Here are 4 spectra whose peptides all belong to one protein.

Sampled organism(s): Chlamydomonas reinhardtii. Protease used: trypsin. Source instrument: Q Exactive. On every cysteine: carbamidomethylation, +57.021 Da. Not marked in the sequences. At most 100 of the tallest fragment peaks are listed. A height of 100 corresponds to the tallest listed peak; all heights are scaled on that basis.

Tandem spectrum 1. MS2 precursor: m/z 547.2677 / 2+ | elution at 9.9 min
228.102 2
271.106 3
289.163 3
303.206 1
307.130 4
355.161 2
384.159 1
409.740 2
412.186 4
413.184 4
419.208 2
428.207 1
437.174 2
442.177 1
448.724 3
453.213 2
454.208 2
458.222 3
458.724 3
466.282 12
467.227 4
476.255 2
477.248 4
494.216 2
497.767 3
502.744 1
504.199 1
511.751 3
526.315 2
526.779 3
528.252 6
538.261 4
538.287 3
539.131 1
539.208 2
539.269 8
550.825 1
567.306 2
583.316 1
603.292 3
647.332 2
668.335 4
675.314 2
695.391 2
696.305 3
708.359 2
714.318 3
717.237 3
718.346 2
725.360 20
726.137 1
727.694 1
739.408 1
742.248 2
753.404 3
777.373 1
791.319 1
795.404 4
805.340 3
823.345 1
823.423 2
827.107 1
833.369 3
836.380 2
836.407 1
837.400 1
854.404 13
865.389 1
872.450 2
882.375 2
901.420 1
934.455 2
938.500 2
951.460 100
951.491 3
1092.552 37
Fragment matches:
m/z 466.282: y3 +YRK
m/z 668.335: y5 +SD
m/z 725.360: y6 +G
m/z 854.404: y7 +E
m/z 951.460: y8 +P
m/z 511.751: y9(2+) +A
m/z 791.319: b8
m/z 836.380: y7-H2O
m/z 467.227: y8-H2O(2+)
m/z 502.744: y9-H2O(2+)
m/z 538.261: p-H2O(2+)
m/z 355.161: int APEG
Candidate: AAPEGSDYRK
Certainty: very high, 99%

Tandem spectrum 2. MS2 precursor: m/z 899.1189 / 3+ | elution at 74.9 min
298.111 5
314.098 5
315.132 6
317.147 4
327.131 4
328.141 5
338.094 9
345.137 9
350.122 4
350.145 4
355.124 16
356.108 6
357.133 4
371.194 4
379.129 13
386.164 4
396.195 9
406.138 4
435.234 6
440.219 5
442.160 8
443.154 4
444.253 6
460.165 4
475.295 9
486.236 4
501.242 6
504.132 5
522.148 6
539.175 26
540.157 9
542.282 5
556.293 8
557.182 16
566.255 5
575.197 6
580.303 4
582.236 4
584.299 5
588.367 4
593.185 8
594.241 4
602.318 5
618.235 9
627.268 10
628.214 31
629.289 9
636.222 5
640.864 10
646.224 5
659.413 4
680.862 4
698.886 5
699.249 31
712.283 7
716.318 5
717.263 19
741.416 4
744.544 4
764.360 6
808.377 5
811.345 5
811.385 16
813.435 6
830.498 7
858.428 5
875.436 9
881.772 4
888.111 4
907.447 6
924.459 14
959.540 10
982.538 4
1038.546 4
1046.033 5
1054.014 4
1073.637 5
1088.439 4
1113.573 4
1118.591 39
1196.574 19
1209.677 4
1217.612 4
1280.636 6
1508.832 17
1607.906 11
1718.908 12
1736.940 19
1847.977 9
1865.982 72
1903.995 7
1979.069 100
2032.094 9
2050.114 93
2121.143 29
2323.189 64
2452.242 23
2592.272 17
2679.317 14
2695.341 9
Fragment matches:
m/z 588.367: y5
m/z 830.498: y7 +EL
m/z 959.540: y8 +E
m/z 1209.677: y10 +HL
m/z 640.864: y11(2+) +A
m/z 1508.832: y13 +LD
m/z 1607.906: y14 +V
m/z 1736.940: y15 +E
m/z 1865.982: y16 +E
m/z 1979.069: y17 +I
m/z 2050.114: y18 +A
m/z 2121.143: y19 +A
m/z 1118.591: y20(2+) +D
m/z 2323.189: y21 +S
m/z 2452.242: y22 +E
m/z 460.165: b4
m/z 575.197: b5 +D
m/z 646.224: b6 +A
m/z 717.263: b7 +A
m/z 1088.439: b10 +IEE
m/z 1847.977: y16-H2O
m/z 2032.094: y18-H2O
m/z 1217.612: y22-H2O(2+)
m/z 355.124: b3-H2O
m/z 356.108: b3-NH3
m/z 442.160: b4-H2O
m/z 557.182: b5-H2O
m/z 628.214: b6-H2O
m/z 699.249: b7-H2O
m/z 345.137: a3
m/z 618.235: a6
m/z 2695.341: p
m/z 371.194: int DAAI
Candidate: ENESDAAIEEVLDAHLEELIKEAK
Certainty: very high, 99%

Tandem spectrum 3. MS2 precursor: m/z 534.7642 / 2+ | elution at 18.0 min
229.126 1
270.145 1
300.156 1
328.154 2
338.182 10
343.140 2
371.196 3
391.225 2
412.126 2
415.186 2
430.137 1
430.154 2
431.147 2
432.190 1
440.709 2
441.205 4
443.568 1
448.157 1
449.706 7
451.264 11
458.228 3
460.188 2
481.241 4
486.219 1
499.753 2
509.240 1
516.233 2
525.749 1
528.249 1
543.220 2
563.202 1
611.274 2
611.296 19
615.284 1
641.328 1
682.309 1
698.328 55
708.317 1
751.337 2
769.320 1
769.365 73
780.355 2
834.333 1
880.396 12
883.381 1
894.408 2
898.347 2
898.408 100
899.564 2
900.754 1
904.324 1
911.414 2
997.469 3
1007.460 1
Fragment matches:
m/z 338.182: y2 +YR
m/z 451.264: y3 +I
m/z 611.296: y4 +C
m/z 698.328: y5 +S
m/z 769.365: y6 +A
m/z 898.408: y7 +E
m/z 449.706: y7(2+)
m/z 997.469: y8 +V
m/z 300.156: b3 +AVE
m/z 371.196: b4 +A
m/z 458.228: b5 +S
m/z 894.408: b8 +CIY
m/z 880.396: y7-H2O
m/z 440.709: y7-H2O(2+)
m/z 525.749: p-H2O(2+)
m/z 432.190: int ASCI
Candidate: AVEASCIYR
Certainty: very high, 99%

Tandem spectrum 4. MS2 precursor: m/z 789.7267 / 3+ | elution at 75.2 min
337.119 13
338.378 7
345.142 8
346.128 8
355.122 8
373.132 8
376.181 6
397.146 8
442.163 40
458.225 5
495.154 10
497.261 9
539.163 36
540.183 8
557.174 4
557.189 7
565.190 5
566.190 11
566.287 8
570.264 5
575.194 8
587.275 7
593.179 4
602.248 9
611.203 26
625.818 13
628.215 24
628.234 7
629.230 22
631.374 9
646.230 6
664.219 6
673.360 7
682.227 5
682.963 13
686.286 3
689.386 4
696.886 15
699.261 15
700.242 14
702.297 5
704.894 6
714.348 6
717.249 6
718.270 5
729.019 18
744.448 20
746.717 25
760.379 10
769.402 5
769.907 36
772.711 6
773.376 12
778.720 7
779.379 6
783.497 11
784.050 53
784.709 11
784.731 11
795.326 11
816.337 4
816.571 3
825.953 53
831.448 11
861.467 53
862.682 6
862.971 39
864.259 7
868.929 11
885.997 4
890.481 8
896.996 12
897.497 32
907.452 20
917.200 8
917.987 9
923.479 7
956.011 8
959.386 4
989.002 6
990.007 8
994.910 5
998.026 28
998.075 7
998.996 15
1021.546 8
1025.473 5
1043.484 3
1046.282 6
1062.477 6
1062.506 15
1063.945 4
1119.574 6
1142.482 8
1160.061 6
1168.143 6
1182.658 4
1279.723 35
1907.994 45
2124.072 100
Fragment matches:
m/z 631.374: y5
m/z 744.448: y6 +L
m/z 1279.723: y11
m/z 704.894: y12(2+) +E
m/z 769.402: y13(2+) +E
m/z 825.953: y14(2+) +I
m/z 861.467: y15(2+) +A
m/z 896.996: y16(2+) +A
m/z 1907.994: y17 +D
m/z 998.026: y18(2+) +S
m/z 2124.072: y19 +E
m/z 1119.574: y20(2+) +N
m/z 373.132: b3 +ENE
m/z 575.194: b5 +SD
m/z 646.230: b6 +A
m/z 959.386: b9 +AIE
m/z 989.002: y18-H2O(2+)
m/z 355.122: b3-H2O
m/z 442.163: b4-H2O
m/z 557.189: b5-H2O
m/z 628.215: b6-H2O
m/z 699.261: b7-H2O
m/z 700.242: b7-NH3
m/z 345.142: a3
m/z 784.050: p-NH3(3+)
Candidate: ENESDAAIEEVLDAHLEELIK
Certainty: very high, 99%

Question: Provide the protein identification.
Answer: Mitochondrial NADH:ubiquinone oxidoreductase 18 kDa subunit (CHLRE_13g568800v5, Q6UKY3).

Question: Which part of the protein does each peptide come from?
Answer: AAPEGSDYRK (77-86), AVEASCIYR (87-95), ENESDAAIEEVLDAHLEELIK (101-121), ENESDAAIEEVLDAHLEELIKEAK (101-124).

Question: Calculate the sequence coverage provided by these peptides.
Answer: A total of 43 of 165 residues (26%).